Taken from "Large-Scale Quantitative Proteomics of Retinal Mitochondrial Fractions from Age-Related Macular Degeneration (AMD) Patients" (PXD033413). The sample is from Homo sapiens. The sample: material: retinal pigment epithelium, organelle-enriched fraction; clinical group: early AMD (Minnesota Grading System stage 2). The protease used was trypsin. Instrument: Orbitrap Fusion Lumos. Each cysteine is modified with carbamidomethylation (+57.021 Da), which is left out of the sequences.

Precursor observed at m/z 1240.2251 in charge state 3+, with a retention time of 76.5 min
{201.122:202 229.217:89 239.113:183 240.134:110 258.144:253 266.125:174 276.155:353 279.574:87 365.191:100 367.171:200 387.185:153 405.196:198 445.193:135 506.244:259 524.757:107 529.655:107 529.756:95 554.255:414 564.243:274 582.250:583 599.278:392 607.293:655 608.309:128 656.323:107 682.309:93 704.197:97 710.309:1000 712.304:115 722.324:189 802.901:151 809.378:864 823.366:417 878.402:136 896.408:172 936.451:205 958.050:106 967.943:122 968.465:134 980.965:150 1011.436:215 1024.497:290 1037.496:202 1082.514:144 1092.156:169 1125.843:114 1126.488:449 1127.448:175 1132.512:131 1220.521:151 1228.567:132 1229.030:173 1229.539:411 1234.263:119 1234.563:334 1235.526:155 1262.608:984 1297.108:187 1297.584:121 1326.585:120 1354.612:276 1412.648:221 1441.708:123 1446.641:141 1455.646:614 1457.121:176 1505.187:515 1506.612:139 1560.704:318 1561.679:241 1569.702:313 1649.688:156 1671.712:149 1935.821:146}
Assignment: DLDTHQVSDDLSETDISNEARDPQTLTDTTEEK (confidence 0.99)
Mods: none
Formula: C150H240N42O68
Backbone bonds with an ion: 20 of 32
Species: Homo sapiens
Order taken from the database: D1-D3, L11-S12, E13-D15, S17-D22, P23-Q24, E32-K33
Fragment ions:
  201.122 a2
  239.113 internal TH
  258.144 y2-18
  266.125 internal HQ
  276.155 y2
  365.191 internal HQV
  367.171 internal THQ
  387.185 y3-18
  405.196 y3
  445.193 b4
  506.244 y4
  554.255 a5
  564.243 b5-18
  582.250 b5
  607.293 y5
  656.323 internal PQTLTD
  710.309 b6
  722.324 y6
  809.378 b7
  823.366 y7
  878.402 b8-18
  896.408 b8
  936.451 y8
  967.943 y17(2+)
  1011.436 b9
  1024.497 y18(2+)
  1037.496 y9
  1125.843 y30(3+)
  1220.521 b22-17(2+)
  1229.030 b22(2+)
  1229.539 b22(2+) 13C
  1234.563 precursor-17(3+)
  1262.608 y11
  1297.108 y23(2+)
  1326.585 b12
  1354.612 y24(2+)
  1446.641 y26-18(2+)
  1505.187 y27(2+)
  1560.704 y28-17(2+)
  1671.712 b15